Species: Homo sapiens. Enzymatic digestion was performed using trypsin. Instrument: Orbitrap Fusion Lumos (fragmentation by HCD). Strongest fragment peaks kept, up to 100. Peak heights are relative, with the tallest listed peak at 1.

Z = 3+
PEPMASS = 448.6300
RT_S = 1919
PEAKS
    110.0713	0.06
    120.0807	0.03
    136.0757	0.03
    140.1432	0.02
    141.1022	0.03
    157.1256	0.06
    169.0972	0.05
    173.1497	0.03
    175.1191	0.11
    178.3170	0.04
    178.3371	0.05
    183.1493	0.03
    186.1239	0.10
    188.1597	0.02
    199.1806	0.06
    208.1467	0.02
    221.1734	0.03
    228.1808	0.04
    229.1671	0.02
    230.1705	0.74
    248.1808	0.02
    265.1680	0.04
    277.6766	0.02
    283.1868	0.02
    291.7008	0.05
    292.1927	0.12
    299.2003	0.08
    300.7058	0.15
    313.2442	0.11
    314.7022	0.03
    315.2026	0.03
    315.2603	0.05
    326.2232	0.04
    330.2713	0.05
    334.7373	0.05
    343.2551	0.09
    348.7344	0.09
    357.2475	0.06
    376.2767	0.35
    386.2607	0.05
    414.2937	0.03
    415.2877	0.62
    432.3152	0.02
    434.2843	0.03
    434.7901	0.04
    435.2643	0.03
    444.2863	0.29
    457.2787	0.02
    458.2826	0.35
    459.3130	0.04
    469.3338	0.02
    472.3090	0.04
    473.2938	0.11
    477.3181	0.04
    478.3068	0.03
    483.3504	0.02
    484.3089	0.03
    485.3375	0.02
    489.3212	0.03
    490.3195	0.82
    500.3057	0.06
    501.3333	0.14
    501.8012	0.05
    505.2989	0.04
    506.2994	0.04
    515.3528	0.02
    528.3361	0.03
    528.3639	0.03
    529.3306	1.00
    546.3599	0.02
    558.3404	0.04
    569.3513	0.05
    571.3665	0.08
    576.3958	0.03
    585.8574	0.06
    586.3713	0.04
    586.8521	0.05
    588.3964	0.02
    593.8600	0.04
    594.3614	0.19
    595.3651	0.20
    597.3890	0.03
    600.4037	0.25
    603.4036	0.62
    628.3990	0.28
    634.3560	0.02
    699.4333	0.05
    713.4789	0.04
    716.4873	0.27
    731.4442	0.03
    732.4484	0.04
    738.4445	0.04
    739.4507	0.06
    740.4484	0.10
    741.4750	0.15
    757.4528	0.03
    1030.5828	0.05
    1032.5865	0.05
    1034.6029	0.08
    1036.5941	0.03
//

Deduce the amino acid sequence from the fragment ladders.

Precursor record: m/z 448.6300 | charge 3+ | neutral mass 1342.868 Da.

For the y series, read from the C-terminus and start from water plus a proton (19.018):
y1 376.2767: +357.2589 = K(+229.16)
y2 490.3195: +114.0428 = N
y3 603.4036: +113.0841 = L/I
y4 716.4873: +113.0837 = L/I
End of the y ladder to MH+: 627.39 = a gap that this step does not resolve

b series, N-terminal residue first, counted from a proton (1.007):
b2 415.2877: +414.2804 = possibly G + K(+229.16) (order not shown)
b3 529.3306: +114.0429 = N
b4 628.3990: +99.0684 = V

Partial sequence: {414.2804}NVLLNK(tmt). Read L as L or I.

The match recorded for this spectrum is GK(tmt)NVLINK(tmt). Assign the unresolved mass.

414.2804 Da is GK(tmt), whose residues add up to 414.279.
The whole peptide comes to 1342.870 Da, against 1342.868 measured.

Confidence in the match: confident
Ion assignments:
b2²⁺ 208.1467
tag ion 230.1705
b3²⁺ 265.1680
b4²⁺ 314.7022
y1 376.2767
b2 415.2877
y2-H2O 472.3090
y2-NH3 473.2938
y2 490.3195
a3 501.3333
b3 529.3306
y3-NH3 586.3713
a4 600.4037
y3 603.4036
b4 628.3990
y4 716.4873